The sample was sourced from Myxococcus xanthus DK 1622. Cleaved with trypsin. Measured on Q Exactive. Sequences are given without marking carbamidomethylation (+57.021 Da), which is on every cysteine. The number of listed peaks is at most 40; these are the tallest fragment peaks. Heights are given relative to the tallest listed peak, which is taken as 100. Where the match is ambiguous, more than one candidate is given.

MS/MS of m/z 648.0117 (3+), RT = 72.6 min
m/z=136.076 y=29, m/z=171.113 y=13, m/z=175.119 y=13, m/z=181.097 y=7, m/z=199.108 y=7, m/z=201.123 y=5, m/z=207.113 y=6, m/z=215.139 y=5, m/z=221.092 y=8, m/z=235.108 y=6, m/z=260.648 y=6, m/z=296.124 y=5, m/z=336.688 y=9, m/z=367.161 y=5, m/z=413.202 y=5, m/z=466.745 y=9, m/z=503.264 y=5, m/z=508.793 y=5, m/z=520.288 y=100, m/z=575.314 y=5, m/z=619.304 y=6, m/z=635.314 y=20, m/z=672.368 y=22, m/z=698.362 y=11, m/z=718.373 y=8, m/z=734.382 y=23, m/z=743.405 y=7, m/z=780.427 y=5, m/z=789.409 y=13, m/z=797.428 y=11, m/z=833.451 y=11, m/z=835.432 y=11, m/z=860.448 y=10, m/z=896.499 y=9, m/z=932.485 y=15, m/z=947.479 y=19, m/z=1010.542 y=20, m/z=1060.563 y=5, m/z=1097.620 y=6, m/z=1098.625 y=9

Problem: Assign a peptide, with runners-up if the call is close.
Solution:
1. YGLNLHVVNPTVDPTFR | 99%

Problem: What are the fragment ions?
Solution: 136.076: immonium Y | 171.113: int GL | 175.119: y1 | 181.097: int PT-18 | 199.108: int PT | 201.123: int TV | 221.092: b2 | 260.648: y4^2 | 413.202: int PTVD | 466.745: y8^2 | 503.264: y4-17 | 520.288: y4 | 635.314: y5 | 698.362: b6 | 734.382: y6 | 797.428: b7 | 835.432: y7 | 896.499: b8 | 932.485: y8 | 1010.542: b9
Further peaks fit a co-eluting peptide: FSLSAAVDESLR [z=2] - 235.108: b2 | 619.304: y5 | 718.373: y6 | 789.409: y7 | 860.448: y8 | 947.479: y9 | 1060.563: y10